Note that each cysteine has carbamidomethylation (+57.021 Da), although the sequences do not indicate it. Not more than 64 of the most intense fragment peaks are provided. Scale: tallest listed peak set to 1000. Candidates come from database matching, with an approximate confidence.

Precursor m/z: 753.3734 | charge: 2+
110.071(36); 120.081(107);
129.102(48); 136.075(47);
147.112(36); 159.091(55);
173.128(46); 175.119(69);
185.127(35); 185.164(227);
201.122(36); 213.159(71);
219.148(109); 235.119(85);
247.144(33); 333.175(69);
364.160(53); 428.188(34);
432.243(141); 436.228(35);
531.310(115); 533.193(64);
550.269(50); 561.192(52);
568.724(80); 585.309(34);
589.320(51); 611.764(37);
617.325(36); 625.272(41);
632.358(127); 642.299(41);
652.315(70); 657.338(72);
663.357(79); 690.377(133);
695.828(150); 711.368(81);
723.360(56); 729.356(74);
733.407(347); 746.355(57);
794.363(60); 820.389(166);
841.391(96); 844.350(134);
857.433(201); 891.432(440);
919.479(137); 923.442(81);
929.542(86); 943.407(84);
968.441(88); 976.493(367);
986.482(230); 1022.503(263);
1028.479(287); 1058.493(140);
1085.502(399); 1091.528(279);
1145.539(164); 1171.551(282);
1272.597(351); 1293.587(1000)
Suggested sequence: IVSDDGWTTVVDAK 99%
Calculated monoisotopic mass: 1504.7409 Da | Precursor mass error: -5.8 ppm | Bonds covered: 10 of 13 | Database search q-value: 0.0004 | From protein: Uncharacterized protein (PPAR00522_LOCUS5921, A0A7S0YCV1) | Position in protein: 439-452 | Precursor neutral mass: 1504.732 Da
Peak annotations: y1-H2O = 129.102, y1 = 147.112, immonium W = 159.091, a2 = 185.164, y2-NH3 = 201.122, b2 = 213.159, y3 = 333.175, y4 = 432.243, y5 = 531.310, y6 = 632.358, y7 = 733.407, y8 = 919.479, y9 = 976.493, y10 = 1091.528, y12 = 1293.587

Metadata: The sample was sourced from Polytomella sp. SAG 198.80. Sample conditions: strain: SAG 198.80; material: cells; medium: HBP medium with butyrate (1 gC/L); time: exponential growth phase. Proteolysis: trypsin. Acquisition was done on Q Exactive HF.